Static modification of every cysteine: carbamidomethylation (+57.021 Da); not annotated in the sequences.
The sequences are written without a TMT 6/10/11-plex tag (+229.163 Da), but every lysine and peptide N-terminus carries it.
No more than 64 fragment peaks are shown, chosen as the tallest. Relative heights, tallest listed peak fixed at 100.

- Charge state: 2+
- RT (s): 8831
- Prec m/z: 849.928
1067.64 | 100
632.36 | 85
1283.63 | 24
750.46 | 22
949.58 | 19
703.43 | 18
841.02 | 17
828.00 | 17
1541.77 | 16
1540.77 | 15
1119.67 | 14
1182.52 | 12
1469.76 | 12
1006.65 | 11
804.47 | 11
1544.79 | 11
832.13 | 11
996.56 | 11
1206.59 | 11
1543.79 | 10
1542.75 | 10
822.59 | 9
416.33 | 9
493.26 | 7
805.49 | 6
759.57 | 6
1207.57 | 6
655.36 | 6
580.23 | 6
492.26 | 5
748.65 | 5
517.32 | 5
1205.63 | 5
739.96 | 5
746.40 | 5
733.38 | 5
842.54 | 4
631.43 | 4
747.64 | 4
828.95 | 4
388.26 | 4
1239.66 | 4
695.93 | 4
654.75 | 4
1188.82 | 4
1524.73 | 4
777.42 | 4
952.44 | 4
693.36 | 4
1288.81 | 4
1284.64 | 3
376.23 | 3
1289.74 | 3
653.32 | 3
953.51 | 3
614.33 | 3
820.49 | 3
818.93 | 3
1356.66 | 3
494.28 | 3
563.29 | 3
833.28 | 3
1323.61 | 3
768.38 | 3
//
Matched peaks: a1+ (388.26); b1+ (416.33); y4+ (493.26); y4+ 13C (494.28); b2+ (517.32); y5-NH3+ (563.29); y5+ (580.23); b3-H2O+ (614.33); b3+ (632.36); y6+ (693.36); b4+ (703.43); y7-NH3+ (733.38); y7+ (750.46); a5+ (822.59); p-H2O++ (841.02); b6+ (949.58); y9+ (996.56); b7+ (1006.65); y10+ (1067.64); b8+ (1119.67); y11+ (1182.52); b9-H2O+ (1188.82); b9+ (1206.59); b9+ 13C (1207.57); y12+ (1283.63); y12+ 13C (1284.64); b12+ (1524.73)
What it could be: {"WTDAFVGLSTCGR": "99%"}
Modifications: only the fixed ones | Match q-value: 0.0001 | Protein match: Carbohydrate deacetylase (YDJC, A8MPS7) | Position in protein: 202-214 | Neutral mass: 1697.841 Da

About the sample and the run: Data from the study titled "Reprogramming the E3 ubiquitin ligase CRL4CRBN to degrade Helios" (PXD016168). Sample source (organism): Homo sapiens. Conditions of this sample: run type: fraction series; strain: Jurkat; material: cells; health: T-cell acute lymphoblastic leukemia cell line; time: 4 hours; tmt channels: vehicle (DMSO) x3, ALV1 1 µM, ALV2 1 µM; fraction: 10. Enzyme: trypsin. Mass spectrometer: Orbitrap Fusion Lumos. Fragmentation method: CID. MS2 resolution: low (0.5 m/z tolerance).